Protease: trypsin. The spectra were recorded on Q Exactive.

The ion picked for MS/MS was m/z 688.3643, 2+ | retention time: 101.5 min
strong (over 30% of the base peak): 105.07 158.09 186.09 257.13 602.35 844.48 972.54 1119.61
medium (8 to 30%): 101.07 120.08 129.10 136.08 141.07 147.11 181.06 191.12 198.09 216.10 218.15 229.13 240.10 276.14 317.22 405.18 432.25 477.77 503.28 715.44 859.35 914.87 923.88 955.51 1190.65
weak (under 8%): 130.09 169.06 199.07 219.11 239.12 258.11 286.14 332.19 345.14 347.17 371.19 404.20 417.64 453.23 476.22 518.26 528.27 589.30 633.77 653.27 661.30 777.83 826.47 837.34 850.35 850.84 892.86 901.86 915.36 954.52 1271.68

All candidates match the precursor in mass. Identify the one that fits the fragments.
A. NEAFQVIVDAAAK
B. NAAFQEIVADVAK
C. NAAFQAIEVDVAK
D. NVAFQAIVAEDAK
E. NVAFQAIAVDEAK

Choose B, NAAFQEIVADVAK.

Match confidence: 0.99
Matched peaks: immonium Q at 101.07 | immonium F at 120.08 | y1-H2O+ at 129.10 | y1-NH3+ at 130.09 | y1+ at 147.11 | a2+ at 158.09 | b2-NH3+ at 169.06 | b2+ at 186.09 | internal-AF-CO at 191.12 | y2+ at 218.15 | internal-AF at 219.11 | a3+ at 229.13 | b3-H2O+ at 239.12 | b3-NH3+ at 240.10 | b3+ at 257.13 | internal-FQ at 276.14 | internal-VAD at 286.14 | y3+ at 317.22 | internal-AFQ at 347.17 | internal-QEI at 371.19 | b4+ at 404.20 | internal-FQE at 405.18 | y4+ at 432.25 | internal-AFQE at 476.22 | y9-H2O++ at 477.77 | y5+ at 503.28 | internal-FQEI at 518.26 | y6+ at 602.35 | b6+ at 661.30 | y7+ at 715.44 | y8-H2O+ at 826.47 | y8+ at 844.48 | y9-H2O+ at 954.52 | y9-NH3+ at 955.51 | y9+ at 972.54 | y10+ at 1119.61 | y11+ at 1190.65